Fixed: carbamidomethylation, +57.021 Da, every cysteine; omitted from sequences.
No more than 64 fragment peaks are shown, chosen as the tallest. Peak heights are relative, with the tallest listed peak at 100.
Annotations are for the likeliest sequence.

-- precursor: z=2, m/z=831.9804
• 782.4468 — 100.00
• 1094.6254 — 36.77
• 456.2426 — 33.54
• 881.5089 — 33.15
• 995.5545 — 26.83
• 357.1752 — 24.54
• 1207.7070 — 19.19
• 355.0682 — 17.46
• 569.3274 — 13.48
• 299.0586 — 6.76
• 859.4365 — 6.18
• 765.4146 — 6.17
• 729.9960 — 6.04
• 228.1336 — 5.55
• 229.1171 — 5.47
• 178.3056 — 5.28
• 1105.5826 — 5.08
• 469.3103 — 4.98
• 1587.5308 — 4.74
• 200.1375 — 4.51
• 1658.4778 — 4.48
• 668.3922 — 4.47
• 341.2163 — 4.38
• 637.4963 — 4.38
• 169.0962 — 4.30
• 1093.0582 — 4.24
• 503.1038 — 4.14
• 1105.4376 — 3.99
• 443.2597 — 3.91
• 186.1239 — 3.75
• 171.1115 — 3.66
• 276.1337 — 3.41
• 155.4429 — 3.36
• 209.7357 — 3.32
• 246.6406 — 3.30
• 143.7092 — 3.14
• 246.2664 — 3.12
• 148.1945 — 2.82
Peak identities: y9 (995.5545), y10 +V (1094.6254), y11 +I (1207.7070), b2 +DI (229.1171), b3 +Q (357.1752), b4 +V (456.2426), b5 +I (569.3274), b6 +V (668.3922), b7 +N (782.4468), b8 +V (881.5089), b7-NH3 (765.4146), internal QV-CO (200.1375), internal QV (228.1336), internal IQV (341.2163)
Ranked matches:
1. DIQVIVNVPPTIQAR, probability 99%
Elemental formula: C74H127N21O22
Bond coverage: 7 of 14
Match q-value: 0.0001
Source protein: Neural cell adhesion molecule 1 (NCAM1, P13591)
Organism: Homo sapiens
Measured neutral mass: 1661.946 Da

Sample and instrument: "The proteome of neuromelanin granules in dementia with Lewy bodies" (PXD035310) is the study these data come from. Taxonomy: Homo sapiens. The protease here was trypsin. Run on Orbitrap Fusion Lumos, fragmented with HCD.